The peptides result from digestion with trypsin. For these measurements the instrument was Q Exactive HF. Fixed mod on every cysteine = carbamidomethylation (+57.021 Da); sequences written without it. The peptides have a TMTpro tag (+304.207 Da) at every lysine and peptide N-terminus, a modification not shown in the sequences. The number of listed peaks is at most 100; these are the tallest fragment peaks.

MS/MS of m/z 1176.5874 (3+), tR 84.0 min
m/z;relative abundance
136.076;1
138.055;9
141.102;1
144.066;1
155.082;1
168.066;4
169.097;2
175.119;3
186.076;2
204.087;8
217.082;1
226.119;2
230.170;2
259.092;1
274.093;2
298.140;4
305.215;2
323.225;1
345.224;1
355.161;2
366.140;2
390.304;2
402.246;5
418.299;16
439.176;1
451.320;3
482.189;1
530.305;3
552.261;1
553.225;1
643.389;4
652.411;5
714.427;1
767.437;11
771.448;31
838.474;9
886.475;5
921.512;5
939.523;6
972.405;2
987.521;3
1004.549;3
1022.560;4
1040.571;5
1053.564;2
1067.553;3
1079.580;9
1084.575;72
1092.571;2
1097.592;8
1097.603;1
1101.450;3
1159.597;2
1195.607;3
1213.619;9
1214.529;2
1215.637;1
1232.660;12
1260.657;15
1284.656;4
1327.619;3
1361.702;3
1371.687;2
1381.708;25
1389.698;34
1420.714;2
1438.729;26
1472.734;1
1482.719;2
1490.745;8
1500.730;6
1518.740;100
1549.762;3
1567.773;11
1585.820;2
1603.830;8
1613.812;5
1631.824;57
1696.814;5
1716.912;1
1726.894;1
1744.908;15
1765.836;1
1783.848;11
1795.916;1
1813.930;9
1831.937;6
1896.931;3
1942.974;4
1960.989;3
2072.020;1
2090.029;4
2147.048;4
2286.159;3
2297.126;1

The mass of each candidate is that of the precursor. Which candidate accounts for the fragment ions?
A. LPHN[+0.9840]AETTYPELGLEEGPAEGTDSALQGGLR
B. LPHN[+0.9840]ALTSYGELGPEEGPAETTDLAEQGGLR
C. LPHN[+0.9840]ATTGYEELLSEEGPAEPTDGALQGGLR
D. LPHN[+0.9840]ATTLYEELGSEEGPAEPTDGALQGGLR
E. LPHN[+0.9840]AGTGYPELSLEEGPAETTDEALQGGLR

Result: C, LPHN[+0.9840]ATTGYEELLSEEGPAEPTDGALQGGLR. Ion types: b and y; matched: 11 for A, 8 for B, 34 for C, 28 for D and 11 for E.

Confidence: high
Ion assignments: 136.076 imm. Y, 141.102 PA-CO internal, 155.082 GP internal, 169.097 PA internal, 175.119 y1, 217.082 SE internal, 226.119 GPA internal, 259.092 EE internal, 298.140 PAE internal, 305.215 cleaved tag, 345.224 y3, 355.161 EGPA internal, 390.304 a1, 402.246 y4, 418.299 b1, 530.305 y5, 643.389 y6, 652.411 b3, 714.427 y7, 767.437 b4, 771.448 y8, 838.474 b5, 886.475 y9, 921.512 b6-H2O, 939.523 b6, 987.521 y10, 1022.560 b7-H2O, 1040.571 b7, 1067.553 y11-NH3, 1079.580 b8-H2O, 1084.575 y11, 1097.592 b8, 1195.607 y12-H2O, 1213.619 y12, 1232.660 a9, 1260.657 b9, 1284.656 y13, 1361.702 a10, 1371.687 b10-H2O, 1381.708 y14, 1389.698 b10, 1420.714 y15-H2O, 1438.729 y15, 1490.745 a11, 1500.730 b11-H2O, 1518.740 b11, 1549.762 y16-H2O, 1567.773 y16, 1603.830 a12, 1613.812 b12-H2O, 1631.824 b12, 1696.814 y17, 1716.912 a13, 1726.894 b13-H2O, 1744.908 b13, 1765.836 y18-H2O, 1783.848 y18, 1813.930 b14-H2O, 1831.937 b14, 1896.931 y19, 1942.974 b15-H2O, 1960.989 b15, 2072.020 b16-H2O, 2090.029 b16, 2147.048 b17, 2297.126 b19-H2O